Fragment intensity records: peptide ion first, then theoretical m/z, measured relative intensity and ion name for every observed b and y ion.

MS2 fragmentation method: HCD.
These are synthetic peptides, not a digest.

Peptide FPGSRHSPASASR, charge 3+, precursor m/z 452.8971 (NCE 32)
[175.119, 119] <y1+>
[245.128, 37] <b2+>
[294.659, 249] <y6++>
[333.188, 36] <y3+>
[338.175, 31] <y7++>
[385.191, 42] <b7++>
[420.220, 232] <y4+>
[433.717, 22] <b8++>
[491.257, 196] <y5+>
[528.271, 149] <y10++>
[545.283, 23] <b5+>
[548.270, 111] <b11++>
[556.781, 890] <y11++>
[588.310, 307] <y6+>
[605.308, 1000] <y12++>
[675.342, 50] <y7+>
[769.374, 38] <b7+>
[812.401, 56] <y8+>

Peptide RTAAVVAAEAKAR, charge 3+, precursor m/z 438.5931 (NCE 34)
[165.100, 1] <b3++>
[175.119, 222] <y1+>
[187.629, 24] <y3++>
[200.619, 7] <b4++>
[223.148, 173] <y4++>
[246.156, 177] <y2+>
[250.153, 36] <b5++>
[258.156, 5] <b2+>
[287.669, 86] <y5++>
[299.687, 193] <b6++>
[323.188, 352] <y6++>
[329.193, 48] <b3+>
[335.206, 177] <b7++>
[358.706, 280] <y7++>
[370.724, 25] <b8++>
[374.251, 215] <y3+>
[400.230, 550] <b4+>
[408.240, 66] <y8++>
[435.246, 4] <b9++>
[445.288, 491] <y4+>
[457.775, 3] <y9++>
[493.293, 1] <y10++>
[499.299, 1000] <b5+>
[528.812, 1] <y11++>
[574.331, 295] <y5+>
[579.336, 3] <y12++>
[598.367, 353] <b6+>
[645.368, 328] <y6+>
[669.404, 158] <b7+>
[716.405, 368] <y7+>
[740.441, 57] <b8+>
[815.473, 64] <y8+>
[869.484, 25] <b9+>
[914.542, 2] <y9+>
[940.521, 2] <b10+>

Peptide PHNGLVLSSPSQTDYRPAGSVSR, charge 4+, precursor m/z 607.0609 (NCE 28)
[175.119, 65] <y1+>
[235.119, 51] <b2+>
[337.185, 39] <y7++>
[366.214, 76] <b7++>
[409.730, 67] <b8++>
[496.767, 264] <y9++>
[507.587, 588] <y14+++>
[519.267, 187] <b5+>
[536.597, 90] <y15+++>
[554.281, 155] <y10++>
[603.303, 126] <y17+++>
[604.805, 177] <y11++>
[609.317, 52] <b12++>
[618.336, 464] <b6+>
[668.834, 101] <y12++>
[712.350, 193] <y13++>
[717.355, 68] <b14++>
[731.420, 152] <b7+>
[760.876, 1000] <y14++>
[804.392, 247] <y15++>
[818.452, 92] <b8+>
[847.908, 380] <y16++>